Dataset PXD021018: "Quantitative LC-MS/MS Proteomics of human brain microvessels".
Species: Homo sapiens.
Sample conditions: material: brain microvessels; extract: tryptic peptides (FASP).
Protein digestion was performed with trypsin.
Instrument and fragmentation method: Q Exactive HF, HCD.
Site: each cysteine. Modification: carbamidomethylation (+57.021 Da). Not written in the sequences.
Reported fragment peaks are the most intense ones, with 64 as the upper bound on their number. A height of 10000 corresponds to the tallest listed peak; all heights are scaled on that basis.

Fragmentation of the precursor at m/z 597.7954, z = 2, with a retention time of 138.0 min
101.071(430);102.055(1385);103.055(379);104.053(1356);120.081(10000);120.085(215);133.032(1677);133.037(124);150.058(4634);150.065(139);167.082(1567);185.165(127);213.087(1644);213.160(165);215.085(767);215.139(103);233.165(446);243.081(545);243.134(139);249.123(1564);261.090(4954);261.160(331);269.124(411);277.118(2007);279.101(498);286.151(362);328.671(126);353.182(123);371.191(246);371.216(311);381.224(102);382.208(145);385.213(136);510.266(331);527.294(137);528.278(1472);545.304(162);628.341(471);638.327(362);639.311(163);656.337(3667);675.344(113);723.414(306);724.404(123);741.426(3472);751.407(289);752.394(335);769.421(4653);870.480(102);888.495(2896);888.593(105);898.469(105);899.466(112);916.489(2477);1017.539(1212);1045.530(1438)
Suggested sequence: ERLEQLFEM - 99%
Theoretical neutral mass: 1193.5751 Da; Error: +1.0 ppm; Share of listed intensity explained: 86%; Bonds covered: 6 of 8; Precursor neutral mass: 1193.576 Da; Peptide ends: one end was not made by the enzyme; Order not fixed by the main ion series: E1-R2, L3-E4
Explained peaks: 120.081 imm F, 261.090 y2-H2O+, 769.421 b6+, 150.058 y1+, 656.337 b5+, 741.426 a6+, 888.495 a7+, 916.489 b7+, 277.118 internal-FE, 249.123 internal-FE-CO, 528.278 b4+, 1045.530 b8+, 102.055 a1+, 104.053 imm M, 1017.539 a8+, 279.101 y2+, 628.341 a5+, 233.165 internal-LF-CO, 101.071 imm Q, 269.124 b2-NH3+, 638.327 b5-H2O+, 286.151 b2+, 752.394 b6-NH3+, 261.160 internal-LF, 510.266 b4-H2O+, 751.407 b6-H2O+, 371.191 internal-LEQ, 639.311 b5-NH3+, 382.208 b3-NH3+, 243.134 internal-LE, 527.294 internal-RLEQ, 385.213 b6++, 328.671 b5++, 353.182 internal-LEQ-H2O, 899.466 b7-NH3+, 215.139 internal-LE-CO, 381.224 b3-H2O+